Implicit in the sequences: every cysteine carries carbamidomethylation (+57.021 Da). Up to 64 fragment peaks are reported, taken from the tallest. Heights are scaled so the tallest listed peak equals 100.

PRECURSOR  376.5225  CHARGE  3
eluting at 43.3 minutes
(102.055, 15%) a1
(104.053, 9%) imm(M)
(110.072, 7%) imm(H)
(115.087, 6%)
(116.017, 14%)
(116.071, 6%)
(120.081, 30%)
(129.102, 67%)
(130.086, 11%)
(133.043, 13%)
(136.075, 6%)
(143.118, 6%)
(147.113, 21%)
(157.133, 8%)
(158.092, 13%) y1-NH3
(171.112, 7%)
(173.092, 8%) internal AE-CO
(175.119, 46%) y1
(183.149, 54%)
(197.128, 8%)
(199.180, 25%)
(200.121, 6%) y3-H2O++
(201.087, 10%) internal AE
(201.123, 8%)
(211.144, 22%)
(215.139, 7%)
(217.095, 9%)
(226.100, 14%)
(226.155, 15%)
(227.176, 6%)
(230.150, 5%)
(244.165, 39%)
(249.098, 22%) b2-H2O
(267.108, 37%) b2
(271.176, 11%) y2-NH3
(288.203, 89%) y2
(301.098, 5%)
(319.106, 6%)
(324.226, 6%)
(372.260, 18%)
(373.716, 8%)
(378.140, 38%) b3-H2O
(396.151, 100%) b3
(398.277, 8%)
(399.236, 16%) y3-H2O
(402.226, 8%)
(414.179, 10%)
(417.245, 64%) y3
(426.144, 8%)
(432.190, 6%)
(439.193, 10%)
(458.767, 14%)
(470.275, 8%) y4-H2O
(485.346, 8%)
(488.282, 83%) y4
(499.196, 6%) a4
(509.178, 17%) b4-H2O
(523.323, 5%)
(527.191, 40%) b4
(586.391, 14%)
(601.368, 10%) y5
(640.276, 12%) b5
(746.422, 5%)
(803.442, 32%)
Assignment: EHEMLAEIR
ID confidence: 99%
Alternatives: nothing close
Modified residues: none; Elemental formula: C47H78N14O16S; Error: +1.4 ppm; Cleavages seen: 7 of 8; Neutral mass: 1126.546 Da; Stretches of unproven order: E1-H2

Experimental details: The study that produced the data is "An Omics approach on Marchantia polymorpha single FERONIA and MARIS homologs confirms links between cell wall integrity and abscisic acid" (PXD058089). Sample: Marchantia polymorpha. Sample details: run type: fraction series; material: thallus with rhizoids; pooled conditions: Tak-1, Tak-2, Mpfer-1, Mpmri-1; extract: strong cation exchange fractionation; fraction: SCX fraction 8. Digestion protease: trypsin. Measured on Q Exactive Plus (HCD).